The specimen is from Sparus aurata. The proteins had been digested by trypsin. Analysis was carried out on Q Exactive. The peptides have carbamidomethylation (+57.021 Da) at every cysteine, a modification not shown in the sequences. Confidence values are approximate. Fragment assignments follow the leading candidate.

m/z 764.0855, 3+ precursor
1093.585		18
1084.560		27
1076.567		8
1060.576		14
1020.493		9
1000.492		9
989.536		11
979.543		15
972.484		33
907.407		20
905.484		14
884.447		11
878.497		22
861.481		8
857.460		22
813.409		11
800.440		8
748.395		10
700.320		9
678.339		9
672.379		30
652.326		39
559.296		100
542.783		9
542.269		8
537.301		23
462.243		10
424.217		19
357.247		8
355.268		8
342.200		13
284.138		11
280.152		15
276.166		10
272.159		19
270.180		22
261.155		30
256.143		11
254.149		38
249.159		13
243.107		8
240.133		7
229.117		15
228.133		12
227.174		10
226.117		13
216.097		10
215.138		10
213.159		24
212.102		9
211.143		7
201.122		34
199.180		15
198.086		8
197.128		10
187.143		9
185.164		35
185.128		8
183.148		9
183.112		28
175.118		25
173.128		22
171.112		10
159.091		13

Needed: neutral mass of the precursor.
From (m/z − 1.00728) × 3 we get 2289.235 Da.

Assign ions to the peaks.
y2 +NK at 261.155, y3 +Y at 424.217, y4 +L at 537.301, y5 +D at 652.326, y7 +LI at 878.497, y8 +T at 979.543, y9 +N at 1093.585, b2 +LS at 201.122, b3 +A at 272.159, b10 at 1084.560, b10(2+) at 542.783, y9-NH3 at 1076.567, b2-H2O at 183.112, b3-H2O at 254.149, a2 at 173.128, internal LID at 342.200

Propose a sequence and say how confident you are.
1. LSAINNKIDDINTLIDLYNK (0.90)

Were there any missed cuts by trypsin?
1 missed, following K7.

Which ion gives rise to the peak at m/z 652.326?
The ion observed at m/z 652.326 is y5. It represents the last 5 residues (DLYNK), charge 1+.

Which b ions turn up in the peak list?
b2, b3 and b10.